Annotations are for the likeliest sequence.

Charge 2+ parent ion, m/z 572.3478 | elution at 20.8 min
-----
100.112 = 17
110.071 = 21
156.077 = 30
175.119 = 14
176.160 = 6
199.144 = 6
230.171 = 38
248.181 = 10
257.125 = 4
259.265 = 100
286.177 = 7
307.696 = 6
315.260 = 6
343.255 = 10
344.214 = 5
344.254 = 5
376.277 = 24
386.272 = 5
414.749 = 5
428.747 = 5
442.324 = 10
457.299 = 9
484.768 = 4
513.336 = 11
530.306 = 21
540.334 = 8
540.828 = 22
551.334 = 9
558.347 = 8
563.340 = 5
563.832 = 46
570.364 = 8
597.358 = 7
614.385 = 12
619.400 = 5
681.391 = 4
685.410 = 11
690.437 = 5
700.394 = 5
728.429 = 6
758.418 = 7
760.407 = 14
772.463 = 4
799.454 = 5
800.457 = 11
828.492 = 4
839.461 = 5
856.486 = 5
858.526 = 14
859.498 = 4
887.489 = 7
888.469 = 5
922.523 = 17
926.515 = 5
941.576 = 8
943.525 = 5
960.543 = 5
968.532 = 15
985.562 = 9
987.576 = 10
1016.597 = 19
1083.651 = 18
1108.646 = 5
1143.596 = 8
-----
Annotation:
m/z 175.119: y_1 +R
m/z 530.306: y_4 +NQL
m/z 758.418: y_6 +ID
m/z 386.272: b_1 +[TMT6plex]-R
m/z 614.385: b_3 +ID
m/z 728.429: b_4 +N
m/z 856.486: b_5 +Q
m/z 428.747: b_5^2
m/z 597.358: b_3-NH3
m/z 839.461: b_5-NH3
m/z 828.492: a_5
m/z 563.340: precursor-H2O^2
m/z 563.832: precursor-NH3^2
m/z 230.171: whole tag
Candidate: [TMT6plex]-RIDNQLR [0.90]
PTMs: a TMT 6/10/11-plex tag on the N-terminus
Molecular formula: C45[13C]4H87N16[15N]O14
Monoisotopic mass: 1142.6723 Da
Error: +7.6 ppm
Explained intensity: 24%
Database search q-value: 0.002
Source protein: Protein translocase subunit SecA (secA, P28366)
Residues the ladder does not order: I2-D3

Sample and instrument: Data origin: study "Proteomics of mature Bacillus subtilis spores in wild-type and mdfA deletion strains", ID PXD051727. The sample was sourced from Bacillus subtilis PY79. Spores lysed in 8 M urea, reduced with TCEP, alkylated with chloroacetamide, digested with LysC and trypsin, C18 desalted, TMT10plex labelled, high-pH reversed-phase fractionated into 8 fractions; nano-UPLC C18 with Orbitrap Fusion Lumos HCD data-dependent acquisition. Experimental condition: strain: PY79; material: mature spores; extract: high pH reversed-phase peptide fraction; fraction: 4. The proteins were cleaved with trypsin.